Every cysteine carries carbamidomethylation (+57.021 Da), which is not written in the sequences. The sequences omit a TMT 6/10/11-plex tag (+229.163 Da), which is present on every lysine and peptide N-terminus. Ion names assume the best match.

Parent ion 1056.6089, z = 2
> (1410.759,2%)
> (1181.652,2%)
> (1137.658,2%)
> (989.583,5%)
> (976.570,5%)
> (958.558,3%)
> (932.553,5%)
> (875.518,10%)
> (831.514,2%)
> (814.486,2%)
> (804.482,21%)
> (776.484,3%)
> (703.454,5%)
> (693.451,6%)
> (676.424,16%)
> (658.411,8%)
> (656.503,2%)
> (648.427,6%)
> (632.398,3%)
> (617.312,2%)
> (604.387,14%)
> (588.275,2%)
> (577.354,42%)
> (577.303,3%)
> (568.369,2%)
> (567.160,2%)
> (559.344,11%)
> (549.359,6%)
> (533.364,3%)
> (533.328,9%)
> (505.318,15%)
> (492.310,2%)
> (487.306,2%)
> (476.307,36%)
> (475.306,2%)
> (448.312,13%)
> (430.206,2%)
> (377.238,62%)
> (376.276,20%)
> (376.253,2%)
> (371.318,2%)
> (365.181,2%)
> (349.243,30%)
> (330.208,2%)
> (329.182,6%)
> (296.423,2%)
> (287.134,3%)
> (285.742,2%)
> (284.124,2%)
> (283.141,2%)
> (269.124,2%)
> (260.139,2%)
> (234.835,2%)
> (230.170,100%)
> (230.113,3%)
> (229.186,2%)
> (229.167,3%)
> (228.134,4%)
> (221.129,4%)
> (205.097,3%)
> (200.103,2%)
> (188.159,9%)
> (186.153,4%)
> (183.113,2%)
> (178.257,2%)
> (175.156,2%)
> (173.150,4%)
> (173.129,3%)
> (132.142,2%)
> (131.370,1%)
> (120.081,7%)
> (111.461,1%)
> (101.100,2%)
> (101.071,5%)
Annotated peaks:
376.276 → y1 +K
505.318 → y2 +E
604.387 → y3 +V
703.454 → y4 +V
831.514 → y5 +Q
932.553 → y6 +T
989.583 → y7 +G
377.238 → b1 +F
476.307 → b2 +V
577.354 → b3 +T
676.424 → b4 +V
804.482 → b5 +Q
875.518 → b6 +A
976.570 → b7 +T
487.306 → y2-H2O
814.486 → y5-NH3
559.344 → b3-H2O
658.411 → b4-H2O
958.558 → b7-H2O
349.243 → a1
448.312 → a2
549.359 → a3
648.427 → a4
776.484 → a5
200.103 → int. QA
205.097 → int. FG
228.134 → int. VQ
230.113 → int. TQ
269.124 → int. GTQ-H2O
287.134 → int. GTQ
329.182 → int. TVQ
101.071 → immonium Q
120.081 → immonium F
230.170 → cleaved tag
Assignment: FVTVQATFGTQVVEK
Certainty: very strong
Modifications: only the fixed ones | Molecular formula: C92[13C]8H160N20[15N]2O27 | Theoretical neutral mass: 2111.2032 Da | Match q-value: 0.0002 | Measured neutral mass: 2111.203 Da | Stretches of unproven order: none

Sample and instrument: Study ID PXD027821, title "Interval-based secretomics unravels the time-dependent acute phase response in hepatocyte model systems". Sample from Homo sapiens. The protease here was trypsin. Acquired on Q Exactive.